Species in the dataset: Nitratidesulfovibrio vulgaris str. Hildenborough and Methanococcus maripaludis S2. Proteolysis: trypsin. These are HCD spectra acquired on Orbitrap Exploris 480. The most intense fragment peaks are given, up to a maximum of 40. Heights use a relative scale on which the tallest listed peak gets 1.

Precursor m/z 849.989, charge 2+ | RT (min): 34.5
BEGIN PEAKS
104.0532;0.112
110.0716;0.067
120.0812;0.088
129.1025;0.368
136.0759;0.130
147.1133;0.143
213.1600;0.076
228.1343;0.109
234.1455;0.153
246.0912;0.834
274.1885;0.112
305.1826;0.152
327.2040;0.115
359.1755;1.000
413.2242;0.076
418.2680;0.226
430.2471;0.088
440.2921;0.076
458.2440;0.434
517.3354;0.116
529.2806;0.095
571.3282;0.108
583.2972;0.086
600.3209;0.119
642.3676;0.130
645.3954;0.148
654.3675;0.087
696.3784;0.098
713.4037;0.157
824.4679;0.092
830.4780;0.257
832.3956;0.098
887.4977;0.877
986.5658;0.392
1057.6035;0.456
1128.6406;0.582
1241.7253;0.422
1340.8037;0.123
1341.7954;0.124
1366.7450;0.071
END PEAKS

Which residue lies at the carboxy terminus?
K (lysine).

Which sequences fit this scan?
MNIVIAAVGGQGAVLASK, 99%

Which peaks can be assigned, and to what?
Imm-M 104.0532, y1-H2O 129.1025, y1 147.1133, int(IV) 213.1600, int(NI) 228.1343, y2 234.1455, b2 246.0912, y3 305.1826, int(NIV) 327.2040, b3 359.1755, y4 418.2680, a4 430.2471, b4 458.2440, y5 517.3354, b5 571.3282, b6 642.3676, y7 645.3954, b7-NH3 696.3784, b7 713.4037, y9 830.4780, y10 887.4977, y11 986.5658, y12 1057.6035, y13 1128.6406, y14 1241.7253, y15 1340.8037, y15 13C 1341.7954

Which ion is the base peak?
For m/z 359.1755, the assignment is b3: the first 3 residues (MNI), charge 1+.

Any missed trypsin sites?
Missed sites: 0.

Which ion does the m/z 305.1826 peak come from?
m/z 305.1826 is y3: the last 3 residues (ASK), charge 1+.